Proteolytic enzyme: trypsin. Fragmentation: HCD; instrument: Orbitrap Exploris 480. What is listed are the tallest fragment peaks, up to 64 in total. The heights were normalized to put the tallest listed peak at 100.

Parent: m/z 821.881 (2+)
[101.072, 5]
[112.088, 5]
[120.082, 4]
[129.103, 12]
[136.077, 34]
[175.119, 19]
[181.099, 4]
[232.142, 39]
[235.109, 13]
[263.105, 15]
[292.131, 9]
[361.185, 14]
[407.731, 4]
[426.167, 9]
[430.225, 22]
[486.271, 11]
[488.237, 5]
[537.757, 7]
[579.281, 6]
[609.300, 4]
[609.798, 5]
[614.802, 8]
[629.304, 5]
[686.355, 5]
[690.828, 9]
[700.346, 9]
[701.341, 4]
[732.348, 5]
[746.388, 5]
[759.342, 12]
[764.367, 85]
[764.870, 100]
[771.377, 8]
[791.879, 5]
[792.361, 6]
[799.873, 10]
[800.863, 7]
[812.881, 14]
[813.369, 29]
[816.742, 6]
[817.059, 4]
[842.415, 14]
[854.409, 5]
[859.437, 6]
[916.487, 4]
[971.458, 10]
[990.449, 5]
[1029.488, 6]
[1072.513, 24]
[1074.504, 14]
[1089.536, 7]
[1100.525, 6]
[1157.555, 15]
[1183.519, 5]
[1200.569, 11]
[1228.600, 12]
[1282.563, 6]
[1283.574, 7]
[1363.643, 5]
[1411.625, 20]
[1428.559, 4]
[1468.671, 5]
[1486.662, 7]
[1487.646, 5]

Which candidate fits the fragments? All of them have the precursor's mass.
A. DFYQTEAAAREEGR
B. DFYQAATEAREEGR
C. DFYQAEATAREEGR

The answer is A.

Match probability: 99%
Fragment assignments:
ion	m/z
y13 2+ isotope	764.870
y13 2+	764.367
y2	232.142
imm Y	136.077
p-NH3 2+	813.369
y10-NH3	1072.513
y8 2+	430.225
b12	1411.625
y1	175.119
b2	263.105
p-H2O 2+	812.881
y3	361.185
y8-NH3	842.415
a2	235.109
y11-NH3	1200.569
y9-NH3	971.458
y12 2+	690.828
y6-NH3	700.346
internal-YQ	292.131
b3	426.167
y7-NH3	771.377
b11 isotope	1283.574
y10	1089.536
y8	859.437
b11	1282.563
y11 2+ isotope	609.798
imm Q	101.072
y5-NH3	629.304
imm R-NH3	112.088
y12-NH3	1363.643
y11 2+	609.300
imm F	120.082